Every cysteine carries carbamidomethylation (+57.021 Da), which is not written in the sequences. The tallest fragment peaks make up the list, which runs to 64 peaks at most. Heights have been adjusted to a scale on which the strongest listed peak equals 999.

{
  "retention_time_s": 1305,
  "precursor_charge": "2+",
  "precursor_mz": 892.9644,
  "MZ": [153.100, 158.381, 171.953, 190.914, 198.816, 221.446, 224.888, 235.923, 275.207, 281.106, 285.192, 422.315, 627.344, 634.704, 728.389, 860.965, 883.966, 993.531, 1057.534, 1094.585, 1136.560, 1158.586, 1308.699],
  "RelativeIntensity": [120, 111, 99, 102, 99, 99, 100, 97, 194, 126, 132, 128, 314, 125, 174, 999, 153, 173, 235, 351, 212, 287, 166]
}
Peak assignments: 860.965 is precursor-CH4SO^2, 1094.585 is y10-CH4SO, 627.344 is b6, 1158.586 is y10, 1057.534 is y9, 1136.560 is b11, 275.207 is y2, 728.389 is b7, 993.531 is y9-CH4SO, 883.966 is precursor-H2O^2, 285.192 is b3
Possible peptides:
1. KGVENVTYSASM[Oxidation]NLKK: 90%
Modifications: oxidation on M12 | Calculated monoisotopic mass: 1783.9138 Da | Precursor error: +0.2 ppm | Intensity explained: 70% | Bond coverage: 5 of 15 | Stretches of unproven order: K1-V3, E4-V6, Y8-S11, M12-L14

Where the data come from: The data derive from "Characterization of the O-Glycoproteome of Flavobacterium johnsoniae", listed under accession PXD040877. The biological source of the sample is Flavobacterium johnsoniae UW101. The study characterises the O-glycoproteome of the gliding Bacteroidota bacterium Flavobacterium johnsoniae, identifying glycosylation sites and the major glycan structure. Cells were fractionated into membrane (cell envelope), soluble and culture fluid fractions. Each fraction was separated by SDS-PAGE into 12 bands and analysed. Experimental condition: strain: UW101; extract: SDS-PAGE gel bands, trypsin digest. The protease here was trypsin. Source instrument: Orbitrap Fusion Lumos.